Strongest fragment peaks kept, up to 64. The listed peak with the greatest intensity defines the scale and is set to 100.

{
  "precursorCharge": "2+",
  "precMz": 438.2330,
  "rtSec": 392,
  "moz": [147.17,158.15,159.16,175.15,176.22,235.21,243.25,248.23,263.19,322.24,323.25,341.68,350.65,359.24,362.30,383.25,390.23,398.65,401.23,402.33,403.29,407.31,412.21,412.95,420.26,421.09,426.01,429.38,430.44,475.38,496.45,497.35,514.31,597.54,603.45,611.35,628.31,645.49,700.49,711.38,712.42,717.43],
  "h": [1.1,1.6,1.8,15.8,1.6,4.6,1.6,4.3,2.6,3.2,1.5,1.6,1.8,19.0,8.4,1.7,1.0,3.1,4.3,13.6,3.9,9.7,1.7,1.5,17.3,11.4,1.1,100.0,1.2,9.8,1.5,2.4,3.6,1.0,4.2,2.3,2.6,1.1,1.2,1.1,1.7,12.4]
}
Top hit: GTNQLNTK
Confidence: 0.99
PTMs: none
Theoretical neutral mass: 874.4508 Da
Precursor mass error: +0.7 ppm
Share of listed intensity explained: 60%
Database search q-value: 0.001
Organism: Magallana gigas
Precursor neutral mass: 874.451 Da
Residues the ladder does not order: G1-T2, T7-K8
Assigned peaks:
| m/z | ion |
|---|---|
| 248.23 | y2 |
| 359.24 | y6++ |
| 362.30 | y3 |
| 401.23 | b4 |
| 429.38 | precursor-H2O++ |
| 475.38 | y4 |
| 497.35 | b5-NH3 |
| 514.31 | b5 |
| 603.45 | y5 |
| 611.35 | b6-NH3 |
| 628.31 | b6 |
| 717.43 | y6 |

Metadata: Sample: Magallana gigas. Sample conditions: material: gill mitochondria. The proteins had been digested by trypsin. The spectra were recorded with CID fragmentation. Low-resolution MS/MS; allow 0.5 m/z on fragment masses.